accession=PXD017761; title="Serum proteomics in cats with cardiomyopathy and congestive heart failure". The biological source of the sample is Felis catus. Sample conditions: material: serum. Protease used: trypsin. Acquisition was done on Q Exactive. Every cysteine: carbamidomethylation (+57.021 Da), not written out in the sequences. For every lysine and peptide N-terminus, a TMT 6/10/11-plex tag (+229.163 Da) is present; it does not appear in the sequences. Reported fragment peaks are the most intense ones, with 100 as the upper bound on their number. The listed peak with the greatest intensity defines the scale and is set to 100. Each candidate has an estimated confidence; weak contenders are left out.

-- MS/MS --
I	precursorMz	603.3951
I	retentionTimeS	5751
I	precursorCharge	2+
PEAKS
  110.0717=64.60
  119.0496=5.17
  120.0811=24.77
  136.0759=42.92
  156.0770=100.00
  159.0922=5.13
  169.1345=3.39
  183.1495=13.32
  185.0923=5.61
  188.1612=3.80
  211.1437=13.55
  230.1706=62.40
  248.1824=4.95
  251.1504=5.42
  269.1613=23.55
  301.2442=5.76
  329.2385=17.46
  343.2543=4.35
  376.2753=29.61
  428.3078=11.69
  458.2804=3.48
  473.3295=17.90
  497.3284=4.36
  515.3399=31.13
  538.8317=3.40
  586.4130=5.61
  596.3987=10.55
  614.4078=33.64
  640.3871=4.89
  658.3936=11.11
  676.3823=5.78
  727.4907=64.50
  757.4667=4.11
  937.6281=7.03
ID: VVSVLPILH
Certainty: very high
PTMs: only the fixed ones
Calculated mass: 1204.7746 Da
Matched intensity: 72%
Bonds covered: 7 of 8
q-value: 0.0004
Cleavage: one end was not made by the enzyme
Order not fixed by the main ion series: P6-I7
Ion assignments: {"immonium H": 110.07, "y1": 156.08, "LP-CO internal": 183.15, "LP internal": 211.14, "tag ion": 230.17, "y2-H2O": 251.15, "y2": 269.16, "a1": 301.24, "b1": 329.24, "b2": 428.31, "b3-H2O": 497.33, "b3": 515.34, "a4": 586.41, "b4-H2O": 596.40, "b4": 614.41, "b5": 727.49, "b7": 937.63}